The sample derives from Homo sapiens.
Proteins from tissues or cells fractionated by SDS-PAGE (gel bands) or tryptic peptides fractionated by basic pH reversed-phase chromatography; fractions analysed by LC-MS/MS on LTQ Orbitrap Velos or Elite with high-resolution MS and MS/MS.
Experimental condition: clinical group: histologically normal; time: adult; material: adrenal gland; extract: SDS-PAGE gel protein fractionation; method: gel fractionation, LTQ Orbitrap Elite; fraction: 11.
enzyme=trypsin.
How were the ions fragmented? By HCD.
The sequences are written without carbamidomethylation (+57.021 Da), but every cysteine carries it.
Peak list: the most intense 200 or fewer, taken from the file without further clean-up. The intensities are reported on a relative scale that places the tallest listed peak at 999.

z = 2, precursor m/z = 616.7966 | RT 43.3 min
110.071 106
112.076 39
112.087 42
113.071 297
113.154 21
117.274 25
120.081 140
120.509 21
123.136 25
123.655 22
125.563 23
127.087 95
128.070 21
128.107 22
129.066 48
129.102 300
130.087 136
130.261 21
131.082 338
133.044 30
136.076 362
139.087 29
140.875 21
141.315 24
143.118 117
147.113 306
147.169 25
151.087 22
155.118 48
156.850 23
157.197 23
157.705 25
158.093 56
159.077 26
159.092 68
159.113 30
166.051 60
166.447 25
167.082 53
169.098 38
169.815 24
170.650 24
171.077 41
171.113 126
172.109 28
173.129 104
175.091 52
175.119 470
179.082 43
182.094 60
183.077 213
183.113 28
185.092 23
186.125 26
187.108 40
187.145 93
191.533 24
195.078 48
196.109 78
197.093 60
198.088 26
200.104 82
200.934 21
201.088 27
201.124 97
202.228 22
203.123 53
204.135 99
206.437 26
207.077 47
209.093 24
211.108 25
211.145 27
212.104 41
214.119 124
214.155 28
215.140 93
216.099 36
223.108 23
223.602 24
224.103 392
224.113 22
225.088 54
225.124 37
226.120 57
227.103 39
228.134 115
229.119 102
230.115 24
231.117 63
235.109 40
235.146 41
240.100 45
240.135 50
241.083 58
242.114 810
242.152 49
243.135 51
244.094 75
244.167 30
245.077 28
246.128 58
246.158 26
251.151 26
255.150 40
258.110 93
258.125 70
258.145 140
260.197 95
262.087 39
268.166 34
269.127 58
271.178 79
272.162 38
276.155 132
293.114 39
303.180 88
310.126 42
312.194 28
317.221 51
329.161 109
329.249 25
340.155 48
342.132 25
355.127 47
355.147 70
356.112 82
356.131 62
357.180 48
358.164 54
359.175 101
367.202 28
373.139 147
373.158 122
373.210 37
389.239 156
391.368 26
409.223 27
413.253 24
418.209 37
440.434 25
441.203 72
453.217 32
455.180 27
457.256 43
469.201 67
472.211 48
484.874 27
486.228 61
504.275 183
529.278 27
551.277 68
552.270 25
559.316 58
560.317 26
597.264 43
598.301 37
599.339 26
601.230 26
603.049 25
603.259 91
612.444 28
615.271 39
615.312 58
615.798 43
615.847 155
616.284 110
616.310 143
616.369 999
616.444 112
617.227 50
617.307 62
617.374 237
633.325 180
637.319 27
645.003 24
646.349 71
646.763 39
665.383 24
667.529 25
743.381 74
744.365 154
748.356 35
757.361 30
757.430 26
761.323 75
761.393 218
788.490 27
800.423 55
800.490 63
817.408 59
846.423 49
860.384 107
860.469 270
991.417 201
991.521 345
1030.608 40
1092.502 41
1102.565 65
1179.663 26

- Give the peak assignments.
  y1 +K (147.113), y2 +E (276.155), y3 +L (389.239), b2 +[Acetyl]-AQ (242.114), b3 +M (373.158), y1-H2O (129.102), y1-NH3 (130.087), y2-H2O (258.145), b2-H2O (224.103), b2-NH3 (225.088), b3-H2O (355.147), b3-NH3 (356.131), a2 (214.119), int QED-H2O (355.127), int VQE (357.180), int EDL (358.164), int QMV (359.175), int QED (373.139)

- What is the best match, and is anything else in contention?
  [Acetyl]-AQMVQEDLEK 99%

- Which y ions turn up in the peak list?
  y1, y2 and y3.

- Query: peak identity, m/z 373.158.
  m/z 373.158 corresponds to b3, i.e. the first 3 residues (AQM), charge 1+.